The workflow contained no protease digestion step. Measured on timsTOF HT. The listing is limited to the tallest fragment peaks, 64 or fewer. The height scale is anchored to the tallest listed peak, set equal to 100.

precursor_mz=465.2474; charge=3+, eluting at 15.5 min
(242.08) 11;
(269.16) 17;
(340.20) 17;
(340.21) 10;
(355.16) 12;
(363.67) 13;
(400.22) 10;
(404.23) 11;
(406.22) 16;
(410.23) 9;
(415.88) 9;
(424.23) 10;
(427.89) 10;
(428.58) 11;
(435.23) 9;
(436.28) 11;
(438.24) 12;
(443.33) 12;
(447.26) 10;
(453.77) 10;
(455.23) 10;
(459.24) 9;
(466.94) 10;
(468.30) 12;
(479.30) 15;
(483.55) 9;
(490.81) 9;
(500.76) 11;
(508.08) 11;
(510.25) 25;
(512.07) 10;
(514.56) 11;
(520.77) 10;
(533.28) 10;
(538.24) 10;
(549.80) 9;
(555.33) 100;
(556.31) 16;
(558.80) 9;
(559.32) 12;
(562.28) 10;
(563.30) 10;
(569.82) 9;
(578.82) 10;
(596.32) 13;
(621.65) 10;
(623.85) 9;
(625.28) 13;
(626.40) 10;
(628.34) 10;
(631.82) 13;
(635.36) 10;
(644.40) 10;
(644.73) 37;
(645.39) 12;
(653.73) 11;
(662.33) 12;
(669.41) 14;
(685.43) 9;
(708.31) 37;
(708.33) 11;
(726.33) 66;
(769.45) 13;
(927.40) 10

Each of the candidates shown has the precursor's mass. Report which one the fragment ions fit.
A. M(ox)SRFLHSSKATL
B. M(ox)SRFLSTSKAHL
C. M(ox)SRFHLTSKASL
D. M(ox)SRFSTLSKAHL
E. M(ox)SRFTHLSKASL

Answer: D (M(ox)SRFSTLSKAHL). Ion matches (b and y): 3 for A, 8 for B, 3 for C, 12 for D and 3 for E.

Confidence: 0.99
Explained peaks: 269.16: y2 | 340.20: y3 | 468.30: y4 | 555.33: y5 | 769.45: y7 | 623.85: y11^2 | 538.24: b4 | 625.28: b5 | 726.33: b6 | 363.67: b6^2 | 563.30: b10^2 | 631.82: b11^2 | 708.31: b6-H2O | 510.25: a4 | 459.24: p-H2O^3